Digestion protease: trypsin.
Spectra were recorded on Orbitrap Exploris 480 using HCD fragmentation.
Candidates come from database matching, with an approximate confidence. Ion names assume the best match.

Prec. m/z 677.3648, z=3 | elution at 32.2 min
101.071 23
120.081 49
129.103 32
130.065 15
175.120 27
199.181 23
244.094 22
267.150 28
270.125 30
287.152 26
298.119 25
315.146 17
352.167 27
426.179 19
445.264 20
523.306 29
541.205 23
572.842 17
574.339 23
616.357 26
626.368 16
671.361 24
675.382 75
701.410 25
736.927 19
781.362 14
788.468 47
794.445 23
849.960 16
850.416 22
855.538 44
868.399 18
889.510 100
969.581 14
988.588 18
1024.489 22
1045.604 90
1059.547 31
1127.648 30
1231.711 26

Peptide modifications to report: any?
Nope.

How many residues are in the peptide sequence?
Length: 19 residues.

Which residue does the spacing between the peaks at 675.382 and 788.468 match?
The gap equals 113.086 and corresponds to leucine or isoleucine (L/I), which has a residue mass of 113.084.

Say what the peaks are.
175.120 -> y1+ +R, 574.339 -> y5+, 675.382 -> y6+ +T, 788.468 -> y7+ +L, 889.510 -> y8+ +T, 445.264 -> y8++, 988.588 -> y9+ +V, 1045.604 -> y10+ +G, 523.306 -> y10++, 572.842 -> y11++ +V, 1231.711 -> y12+ +S, 616.357 -> y12++, 701.410 -> y14++ +GL, 736.927 -> y15++ +A, 794.445 -> y16++ +D, 315.146 -> b2+ +QW, 1127.648 -> y11-NH3+, 849.960 -> y17-NH3++, 298.119 -> b2-NH3+, 426.179 -> b3-NH3+, 541.205 -> b4-NH3+, 781.362 -> b7-H2O+, 868.399 -> b8-H2O+, 1024.489 -> b10-H2O+, 101.071 -> a1+, 287.152 -> a2+, 671.361 -> p-H2O+++, 244.094 -> QD internal

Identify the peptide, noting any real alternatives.
QWQDAGLSVGVTLTEAAKR
Confidence: 99%
Also possible: nothing close

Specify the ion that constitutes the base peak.
Ion y8+ is the peak at m/z 889.510: the last 8 residues (TLTEAAKR), charge 1+.

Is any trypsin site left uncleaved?
Missed cleavage count: 1; located after K18.

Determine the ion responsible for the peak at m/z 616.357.
The peak at m/z 616.357 comes from y12++, that is, the last 12 residues (SVGVTLTEAAKR), charge 2+.

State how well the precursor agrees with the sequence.
The calculated value is m/z 677.3604, and the resulting error is +6.6 ppm.